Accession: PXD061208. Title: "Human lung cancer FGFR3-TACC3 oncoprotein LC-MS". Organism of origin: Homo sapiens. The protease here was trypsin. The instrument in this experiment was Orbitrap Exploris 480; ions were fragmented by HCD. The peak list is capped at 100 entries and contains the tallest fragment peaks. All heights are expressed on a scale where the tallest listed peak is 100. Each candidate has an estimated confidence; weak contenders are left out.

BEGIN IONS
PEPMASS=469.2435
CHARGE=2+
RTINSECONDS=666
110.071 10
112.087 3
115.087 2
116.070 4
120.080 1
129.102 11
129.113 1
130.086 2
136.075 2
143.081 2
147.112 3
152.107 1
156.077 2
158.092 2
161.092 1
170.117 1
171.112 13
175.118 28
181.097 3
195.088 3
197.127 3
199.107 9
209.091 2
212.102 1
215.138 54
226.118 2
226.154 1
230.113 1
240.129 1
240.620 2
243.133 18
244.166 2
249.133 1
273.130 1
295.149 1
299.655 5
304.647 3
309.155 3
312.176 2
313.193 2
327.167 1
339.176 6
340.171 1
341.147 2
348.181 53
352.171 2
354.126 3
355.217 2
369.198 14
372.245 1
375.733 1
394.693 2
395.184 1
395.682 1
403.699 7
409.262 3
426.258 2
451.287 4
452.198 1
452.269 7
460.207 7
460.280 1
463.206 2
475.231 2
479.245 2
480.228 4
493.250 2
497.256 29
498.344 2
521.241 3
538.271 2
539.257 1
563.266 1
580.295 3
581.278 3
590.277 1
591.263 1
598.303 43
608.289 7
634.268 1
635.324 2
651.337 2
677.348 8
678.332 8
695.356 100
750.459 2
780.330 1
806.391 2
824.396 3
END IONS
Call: LEPTQGHR
P(correct): 99%
Modified residues: none
Mass error: -5.6 ppm
Share of listed intensity explained: 79%
Source protein: Cyclin-T1 (CCNT1, O60563)
Position in protein: 343-350
Taxon: Homo sapiens
Measured neutral mass: 936.472 Da
Peak assignments:
175.118: y1
312.176: y2
369.198: y3
497.256: y4
249.133: y4++
598.303: y5
299.655: y5++
695.356: y6
348.181: y6++
824.396: y7
243.133: b2
158.092: y1-NH3
295.149: y2-NH3
352.171: y3-NH3
479.245: y4-H2O
480.228: y4-NH3
240.620: y4-NH3++
580.295: y5-H2O
581.278: y5-NH3
677.348: y6-H2O
678.332: y6-NH3
339.176: y6-H2O++
806.391: y7-H2O
403.699: y7-H2O++
215.138: a2
171.112: internal PT-CO
181.097: internal PT-H2O
195.088: internal GH
199.107: internal PT
212.102: internal TQ-H2O
230.113: internal TQ
309.155: internal PTQ-H2O
327.167: internal PTQ
521.241: internal PTQGH
110.071: immonium H
112.087: immonium R-NH3
129.113: immonium R